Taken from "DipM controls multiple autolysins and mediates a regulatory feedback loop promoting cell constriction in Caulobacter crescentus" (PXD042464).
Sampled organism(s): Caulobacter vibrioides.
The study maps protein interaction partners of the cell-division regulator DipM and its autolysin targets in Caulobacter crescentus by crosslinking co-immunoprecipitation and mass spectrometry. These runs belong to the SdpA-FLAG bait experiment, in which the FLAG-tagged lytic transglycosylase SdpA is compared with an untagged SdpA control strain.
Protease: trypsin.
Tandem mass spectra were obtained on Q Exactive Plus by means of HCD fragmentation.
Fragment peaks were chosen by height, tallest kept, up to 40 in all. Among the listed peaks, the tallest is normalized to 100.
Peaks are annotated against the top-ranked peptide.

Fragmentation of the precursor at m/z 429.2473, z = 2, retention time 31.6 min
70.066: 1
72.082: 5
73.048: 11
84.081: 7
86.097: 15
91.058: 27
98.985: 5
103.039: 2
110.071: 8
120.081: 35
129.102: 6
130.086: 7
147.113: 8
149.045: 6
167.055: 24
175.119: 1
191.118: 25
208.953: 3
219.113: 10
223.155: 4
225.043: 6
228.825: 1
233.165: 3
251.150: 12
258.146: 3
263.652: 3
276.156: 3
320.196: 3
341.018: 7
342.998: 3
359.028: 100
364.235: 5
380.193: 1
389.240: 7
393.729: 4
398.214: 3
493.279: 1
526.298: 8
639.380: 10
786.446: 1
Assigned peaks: {"y1 +K": 147.113, "y2 +E": 276.156, "y3 +L": 389.240, "y4 +H": 526.298, "y4++": 263.652, "y5 +L": 639.380, "y5++": 320.196, "y6 +F": 786.446, "y6++": 393.729, "b2 +AF": 219.113, "y1-H2O": 129.102, "y1-NH3": 130.086, "y2-H2O": 258.146, "a2": 191.118, "internal-LHL": 364.235, "internal-HLE": 380.193, "internal-LHLE": 493.279, "Imm-K-NH3": 84.081, "Imm-L/I": 86.097, "Imm-H": 110.071, "Imm-F": 120.081}
What it could be:
* AFLHLEK: 99%
PTMs: none; Elemental formula: C41H64N10O10; Calculated monoisotopic mass: 856.4807 Da; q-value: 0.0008; Source protein: Adenosylhomocysteinase (ahcY, Q9ABH0); Species: Caulobacter vibrioides; Specificity: one end was not made by the enzyme; Stretches of unproven order: none